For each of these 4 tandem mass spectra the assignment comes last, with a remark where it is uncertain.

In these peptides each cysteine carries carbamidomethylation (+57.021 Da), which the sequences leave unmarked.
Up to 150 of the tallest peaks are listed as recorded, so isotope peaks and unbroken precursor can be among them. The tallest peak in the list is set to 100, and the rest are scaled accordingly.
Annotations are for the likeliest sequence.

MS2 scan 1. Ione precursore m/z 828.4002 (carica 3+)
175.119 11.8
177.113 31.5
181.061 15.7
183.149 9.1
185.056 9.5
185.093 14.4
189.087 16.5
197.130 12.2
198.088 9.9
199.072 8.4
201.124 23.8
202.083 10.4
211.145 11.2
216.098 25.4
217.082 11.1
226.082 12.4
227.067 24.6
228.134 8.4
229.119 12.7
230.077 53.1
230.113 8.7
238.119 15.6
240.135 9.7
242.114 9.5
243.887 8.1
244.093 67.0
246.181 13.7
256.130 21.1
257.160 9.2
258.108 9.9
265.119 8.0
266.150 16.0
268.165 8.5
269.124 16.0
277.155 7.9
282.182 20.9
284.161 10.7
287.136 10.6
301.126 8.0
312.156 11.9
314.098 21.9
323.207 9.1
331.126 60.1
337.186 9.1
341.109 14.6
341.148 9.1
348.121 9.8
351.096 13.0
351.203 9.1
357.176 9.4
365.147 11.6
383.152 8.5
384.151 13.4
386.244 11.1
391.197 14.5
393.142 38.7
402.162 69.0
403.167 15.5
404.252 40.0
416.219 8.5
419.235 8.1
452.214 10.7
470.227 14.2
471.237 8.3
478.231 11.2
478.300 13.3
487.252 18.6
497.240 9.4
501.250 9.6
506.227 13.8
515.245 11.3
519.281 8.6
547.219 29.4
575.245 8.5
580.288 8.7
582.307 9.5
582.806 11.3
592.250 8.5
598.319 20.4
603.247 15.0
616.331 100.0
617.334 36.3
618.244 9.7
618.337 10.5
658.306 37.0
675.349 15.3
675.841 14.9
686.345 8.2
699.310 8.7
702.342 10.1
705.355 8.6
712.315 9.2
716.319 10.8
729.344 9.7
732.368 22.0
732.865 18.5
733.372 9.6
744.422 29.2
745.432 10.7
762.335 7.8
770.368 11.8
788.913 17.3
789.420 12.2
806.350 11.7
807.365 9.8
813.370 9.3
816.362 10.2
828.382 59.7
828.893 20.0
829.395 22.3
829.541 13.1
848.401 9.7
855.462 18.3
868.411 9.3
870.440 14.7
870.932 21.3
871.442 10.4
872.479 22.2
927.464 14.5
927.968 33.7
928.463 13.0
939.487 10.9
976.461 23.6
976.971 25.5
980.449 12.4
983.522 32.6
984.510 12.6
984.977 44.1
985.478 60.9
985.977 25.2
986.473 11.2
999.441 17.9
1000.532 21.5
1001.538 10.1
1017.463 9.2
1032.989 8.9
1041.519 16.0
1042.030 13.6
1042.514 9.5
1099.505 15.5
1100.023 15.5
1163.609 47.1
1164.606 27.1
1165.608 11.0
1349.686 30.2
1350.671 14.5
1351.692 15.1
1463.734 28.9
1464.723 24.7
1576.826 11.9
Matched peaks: 246.181 is y2 +VK, 404.252 is y4 +GT, 519.281 is y5 +D, 616.331 is y6 +P, 744.422 is y7 +K, 872.479 is y8 +Q, 1000.532 is y9 +Q, 1163.609 is y10 +Y, 582.307 is y10^2+, 1349.686 is y11 +W, 675.349 is y11^2+, 1463.734 is y12 +N, 732.368 is y12^2+, 1576.826 is y13 +L, 788.913 is y13^2+, 870.440 is y14^2+ +Y, 927.464 is y15^2+ +N, 984.977 is y16^2+ +N(+0.98), 1041.519 is y17^2+ +I, 287.136 is b3 +ASQ, 402.162 is b4 +D, 515.245 is b5 +I, 386.244 is y4-H2O, 598.319 is y6-H2O, 855.462 is y8-NH3, 983.522 is y9-NH3, 976.461 is y16-NH3^2+, 269.124 is b3-H2O, 384.151 is b4-H2O, 497.240 is b5-H2O, 487.252 is a5, 331.126 is SQD internal, 357.176 is QDI internal, 391.197 is NYL internal, 393.142 is N(+0.98)NY internal, 470.227 is PDGTV internal, 506.227 is IN(+0.98)NY internal, 592.250 is NWYQ internal, 403.167 is b4 13C, 582.806 is y10^2+ 13C, 617.334 is y6 13C, 618.337 is y6 13C2, 732.865 is y12^2+ 13C, 733.372 is y12^2+ 13C2, 745.432 is y7 13C, 789.420 is y13^2+ 13C, 976.971 is y16-NH3^2+ 13C, 985.478 is y16^2+ 13C, 985.977 is y16^2+ 13C2, 986.473 is y16^2+ 13C3, 1001.538 is y9 13C, 1164.606 is y10 13C, 1165.608 is y10 13C2
ID: ASQDIN(+0.98)NYLNWYQQKPDGTVK
Probability: 75%
Not ruled out: ASQDINN(+0.98)YLNWYQQKPDGTVK 20%
Same sequence; the site is what is uncertain.

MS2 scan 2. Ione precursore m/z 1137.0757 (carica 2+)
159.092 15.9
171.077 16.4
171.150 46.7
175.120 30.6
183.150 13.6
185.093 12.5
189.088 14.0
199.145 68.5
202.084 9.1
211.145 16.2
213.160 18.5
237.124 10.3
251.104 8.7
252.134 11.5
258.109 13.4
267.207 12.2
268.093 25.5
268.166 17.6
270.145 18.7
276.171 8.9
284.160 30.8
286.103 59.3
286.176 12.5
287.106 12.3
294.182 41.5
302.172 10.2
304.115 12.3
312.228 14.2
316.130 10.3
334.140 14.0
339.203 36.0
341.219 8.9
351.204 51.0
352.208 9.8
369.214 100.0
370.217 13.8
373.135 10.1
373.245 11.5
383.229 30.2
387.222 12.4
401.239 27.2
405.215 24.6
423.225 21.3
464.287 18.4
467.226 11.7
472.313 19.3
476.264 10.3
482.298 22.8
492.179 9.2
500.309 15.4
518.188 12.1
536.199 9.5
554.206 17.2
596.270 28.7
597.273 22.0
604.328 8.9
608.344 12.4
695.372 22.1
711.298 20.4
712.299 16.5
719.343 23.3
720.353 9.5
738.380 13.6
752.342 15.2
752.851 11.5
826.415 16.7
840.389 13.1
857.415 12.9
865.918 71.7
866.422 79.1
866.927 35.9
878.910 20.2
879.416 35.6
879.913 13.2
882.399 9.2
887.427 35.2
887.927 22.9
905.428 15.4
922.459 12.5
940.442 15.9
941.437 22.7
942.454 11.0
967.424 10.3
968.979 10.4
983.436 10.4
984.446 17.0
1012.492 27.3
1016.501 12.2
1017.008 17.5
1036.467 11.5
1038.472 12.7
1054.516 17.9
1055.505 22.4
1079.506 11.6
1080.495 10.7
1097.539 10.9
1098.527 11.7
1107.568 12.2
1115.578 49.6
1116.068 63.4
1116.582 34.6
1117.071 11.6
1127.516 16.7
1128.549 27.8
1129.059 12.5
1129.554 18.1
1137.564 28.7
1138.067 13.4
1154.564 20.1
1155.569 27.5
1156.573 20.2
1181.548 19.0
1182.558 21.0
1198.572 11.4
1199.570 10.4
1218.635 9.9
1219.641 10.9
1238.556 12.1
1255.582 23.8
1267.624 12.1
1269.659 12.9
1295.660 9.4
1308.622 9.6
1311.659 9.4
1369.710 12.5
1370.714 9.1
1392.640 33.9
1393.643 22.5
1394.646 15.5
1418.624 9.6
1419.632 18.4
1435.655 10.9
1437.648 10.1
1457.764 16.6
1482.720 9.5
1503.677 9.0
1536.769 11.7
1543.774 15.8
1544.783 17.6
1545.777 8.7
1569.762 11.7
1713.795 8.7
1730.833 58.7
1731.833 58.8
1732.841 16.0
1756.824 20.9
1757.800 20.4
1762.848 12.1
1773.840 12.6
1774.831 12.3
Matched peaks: 294.182 is y2 +FK, 423.225 is y3 +E, 608.344 is y5 +GK, 695.372 is y6 +S, 826.415 is y7 +M, 1012.492 is y8 +W, 1127.516 is y9 +D, 1255.582 is y10 +Q, 1392.640 is y11 +H, 199.145 is b2 +VV, 286.176 is b3 +S, 387.222 is b4 +T, 500.309 is b5 +L, 276.171 is y2-H2O, 405.215 is y3-H2O, 1238.556 is y10-NH3, 1503.677 is y12-NH3, 752.342 is y12-NH3^2+, 268.166 is b3-H2O, 369.214 is b4-H2O, 482.298 is b5-H2O, 171.150 is a2, 472.313 is a5, 284.160 is STL-H2O internal, 302.172 is STL internal, 401.239 is VSTL internal, 159.092 is imm. W, 370.217 is b4-H2O 13C, 1393.643 is y11 13C, 1394.646 is y11 13C2
ID: VVSTLHIQHQDWMSGKEFK via the M+3 peak
Probability: 98%
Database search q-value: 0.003

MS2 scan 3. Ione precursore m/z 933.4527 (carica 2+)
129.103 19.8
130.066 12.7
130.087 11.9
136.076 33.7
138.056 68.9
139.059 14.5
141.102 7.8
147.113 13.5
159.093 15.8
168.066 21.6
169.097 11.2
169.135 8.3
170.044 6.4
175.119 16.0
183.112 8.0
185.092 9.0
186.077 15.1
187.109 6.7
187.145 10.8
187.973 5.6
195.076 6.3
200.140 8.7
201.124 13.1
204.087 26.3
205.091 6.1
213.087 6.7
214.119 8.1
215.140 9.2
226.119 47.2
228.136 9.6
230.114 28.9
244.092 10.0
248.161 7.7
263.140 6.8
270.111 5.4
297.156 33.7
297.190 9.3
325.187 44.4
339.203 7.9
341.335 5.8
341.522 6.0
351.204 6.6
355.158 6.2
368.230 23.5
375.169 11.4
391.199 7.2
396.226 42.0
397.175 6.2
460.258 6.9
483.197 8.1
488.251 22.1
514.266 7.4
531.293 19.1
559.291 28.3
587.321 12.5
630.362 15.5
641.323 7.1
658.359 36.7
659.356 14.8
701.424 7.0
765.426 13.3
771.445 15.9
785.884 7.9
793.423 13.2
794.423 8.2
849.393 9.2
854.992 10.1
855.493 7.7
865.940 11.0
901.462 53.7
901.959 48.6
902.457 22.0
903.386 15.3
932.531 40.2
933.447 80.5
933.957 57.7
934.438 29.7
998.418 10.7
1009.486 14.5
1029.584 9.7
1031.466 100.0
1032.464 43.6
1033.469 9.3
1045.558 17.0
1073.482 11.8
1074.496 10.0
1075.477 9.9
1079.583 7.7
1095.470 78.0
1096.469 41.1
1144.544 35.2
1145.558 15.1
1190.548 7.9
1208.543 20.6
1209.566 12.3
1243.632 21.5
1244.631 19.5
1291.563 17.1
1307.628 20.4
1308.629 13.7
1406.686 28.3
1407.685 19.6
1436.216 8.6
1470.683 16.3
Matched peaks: 147.113 is y1 +K, 248.161 is y2 +T, 998.418 is y8, 1095.470 is y9 +P, 1208.543 is y10 +L, 1307.628 is y11 +V, 1470.683 is y12 +Y, 169.097 is b2 +AP, 297.156 is b3 +Q, 396.226 is b4 +V, 559.291 is b5 +Y, 658.359 is b6 +V, 771.445 is b7 +L, 129.103 is y1-H2O, 130.087 is y1-NH3, 1031.466 is y9-CH4SO, 1190.548 is y10-H2O, 1406.686 is y12-CH4SO, 641.323 is b6-NH3, 141.102 is a2, 368.230 is a4, 531.293 is a5, 630.362 is a6, 901.462 is prec-CH4SO^2+, 325.187 is PQV internal, 391.199 is QVY internal, 488.251 is PQVY internal, 587.321 is PQVYV internal, 136.076 is imm. Y, 659.356 is b6 13C, 901.959 is prec-CH4SO^2+ 13C, 902.457 is prec-CH4SO^2+ 13C2, 1032.464 is y9-CH4SO 13C, 1033.469 is y9-CH4SO 13C2, 1096.469 is y9 13C, 1308.629 is y11 13C, 1407.685 is y12-CH4SO 13C
ID: APQVYVLPPPEEEM(+15.99)TK with a sodium ion in place of a proton (+21.982 Da) (unlocalised)
Probability: 65%
Not ruled out: APQVYVLPP(+15.99)PEEEMTK + a sodium ion in place of a proton (+21.982 Da) (site open) 10%; APQVYVLPPP(+15.99)EEEMTK and a sodium ion in place of a proton (+21.982 Da), position not fixed by the fragments 10%
Same sequence; the site is what is uncertain.

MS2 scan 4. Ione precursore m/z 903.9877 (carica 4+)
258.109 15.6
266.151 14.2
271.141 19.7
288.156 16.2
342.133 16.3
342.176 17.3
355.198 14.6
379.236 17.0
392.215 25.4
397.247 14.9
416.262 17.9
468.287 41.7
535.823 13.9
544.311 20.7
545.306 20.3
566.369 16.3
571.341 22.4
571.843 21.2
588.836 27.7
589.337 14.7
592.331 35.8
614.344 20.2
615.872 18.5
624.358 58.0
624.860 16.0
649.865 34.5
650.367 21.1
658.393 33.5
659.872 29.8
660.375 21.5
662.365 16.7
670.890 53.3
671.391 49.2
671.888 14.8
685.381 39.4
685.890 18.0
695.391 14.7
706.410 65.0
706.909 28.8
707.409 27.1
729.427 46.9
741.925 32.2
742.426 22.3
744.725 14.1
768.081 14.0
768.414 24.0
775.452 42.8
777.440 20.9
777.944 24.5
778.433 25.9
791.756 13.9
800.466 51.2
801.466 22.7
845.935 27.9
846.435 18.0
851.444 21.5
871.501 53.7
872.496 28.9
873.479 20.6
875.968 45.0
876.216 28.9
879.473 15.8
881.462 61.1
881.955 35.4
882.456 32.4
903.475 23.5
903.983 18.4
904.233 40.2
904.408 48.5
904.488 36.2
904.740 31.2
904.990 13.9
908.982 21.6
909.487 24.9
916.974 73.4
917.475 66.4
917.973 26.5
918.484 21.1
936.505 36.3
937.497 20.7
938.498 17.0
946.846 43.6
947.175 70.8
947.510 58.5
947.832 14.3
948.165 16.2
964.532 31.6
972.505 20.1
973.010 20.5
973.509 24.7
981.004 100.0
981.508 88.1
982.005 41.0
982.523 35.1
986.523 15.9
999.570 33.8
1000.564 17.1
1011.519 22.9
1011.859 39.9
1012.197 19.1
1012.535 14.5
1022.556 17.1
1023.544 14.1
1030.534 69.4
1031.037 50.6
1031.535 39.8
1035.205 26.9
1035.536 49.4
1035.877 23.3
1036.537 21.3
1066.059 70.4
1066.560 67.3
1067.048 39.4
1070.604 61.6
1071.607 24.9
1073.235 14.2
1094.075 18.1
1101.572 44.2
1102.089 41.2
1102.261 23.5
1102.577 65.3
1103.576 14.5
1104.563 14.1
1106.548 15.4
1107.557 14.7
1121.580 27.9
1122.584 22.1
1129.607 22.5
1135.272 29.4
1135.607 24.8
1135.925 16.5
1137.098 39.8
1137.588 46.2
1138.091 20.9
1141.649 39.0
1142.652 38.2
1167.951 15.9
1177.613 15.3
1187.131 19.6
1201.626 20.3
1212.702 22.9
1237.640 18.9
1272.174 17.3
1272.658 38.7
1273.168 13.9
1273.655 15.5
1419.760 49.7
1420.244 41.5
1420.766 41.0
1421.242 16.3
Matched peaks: no ion series assigned
ID: unknown

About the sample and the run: The digesting enzyme was trypsin. Tandem mass spectra were obtained on Q Exactive HF by means of HCD fragmentation.